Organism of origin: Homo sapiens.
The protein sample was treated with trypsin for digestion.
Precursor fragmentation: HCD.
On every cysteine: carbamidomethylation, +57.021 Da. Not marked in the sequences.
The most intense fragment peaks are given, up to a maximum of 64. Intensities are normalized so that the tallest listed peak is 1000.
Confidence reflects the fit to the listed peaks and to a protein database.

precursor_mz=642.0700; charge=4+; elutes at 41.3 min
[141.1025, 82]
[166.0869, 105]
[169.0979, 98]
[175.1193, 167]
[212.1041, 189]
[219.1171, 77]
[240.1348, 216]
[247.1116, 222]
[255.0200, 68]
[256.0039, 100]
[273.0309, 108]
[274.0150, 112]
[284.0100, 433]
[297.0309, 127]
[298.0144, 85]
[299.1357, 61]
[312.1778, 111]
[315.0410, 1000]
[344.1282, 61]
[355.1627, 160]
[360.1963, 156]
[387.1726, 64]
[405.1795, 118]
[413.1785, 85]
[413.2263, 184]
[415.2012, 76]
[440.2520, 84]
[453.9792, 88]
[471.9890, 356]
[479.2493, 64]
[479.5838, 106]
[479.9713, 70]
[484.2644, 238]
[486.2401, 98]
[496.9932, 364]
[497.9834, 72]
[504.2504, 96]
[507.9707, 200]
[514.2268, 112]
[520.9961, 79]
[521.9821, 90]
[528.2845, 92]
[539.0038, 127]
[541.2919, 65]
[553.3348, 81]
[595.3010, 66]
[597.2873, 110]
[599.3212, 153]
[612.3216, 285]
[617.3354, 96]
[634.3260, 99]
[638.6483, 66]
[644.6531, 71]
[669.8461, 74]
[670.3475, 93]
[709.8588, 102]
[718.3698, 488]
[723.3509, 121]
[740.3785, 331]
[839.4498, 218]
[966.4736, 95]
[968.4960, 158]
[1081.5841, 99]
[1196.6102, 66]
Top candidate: ASVM(+15.99)VLPNSNTPAADLEVQQATHR, probability 0.90
Mods: oxidation on M4
Formula: C107H177N33O38S
Monoisotopic mass: 2564.2653 Da
Matched intensity: 59%
Backbone bonds with an ion: 16 of 23
From protein: Ataxin-1 (ATXN1, P54253)
Protein positions: 380-403
Taxon: Homo sapiens
Order taken from the database: A1-M4, P7-T11
Annotation: y1 175.1193, y2 312.1778, y3 413.2263, y4 484.2644, y5 612.3216, y6 740.3785, y7 839.4498, y8 968.4960, y9 1081.5841, y9^2 541.2919, y10 1196.6102, y11^2 634.3260, y12^2 669.8461, y13^2 718.3698, y13^3 479.2493, b4 405.1795, b5 504.2504, b6 617.3354, y5-NH3 595.3010, y6-NH3 723.3509, y13-NH3^2 709.8588, y18-NH3^2 966.4736, b3-H2O 240.1348, b4-H2O 387.1726, b5-CH4SO 440.2520, b5-H2O 486.2401, b6-CH4SO 553.3348, b6-H2O 599.3212, int PA-CO 141.1025, int PA 169.0979, int PN 212.1041, int VM(+15.99)-CO 219.1171, int VM(+15.99) 247.1116, int PNS 299.1357, int PAAD 355.1627, int M(+15.99)VL 360.1963, int PNSN 413.1785, int PNSNT 514.2268, int PAADLE 597.2873, y13^3 iso1 479.5838, y12^2 iso1 670.3475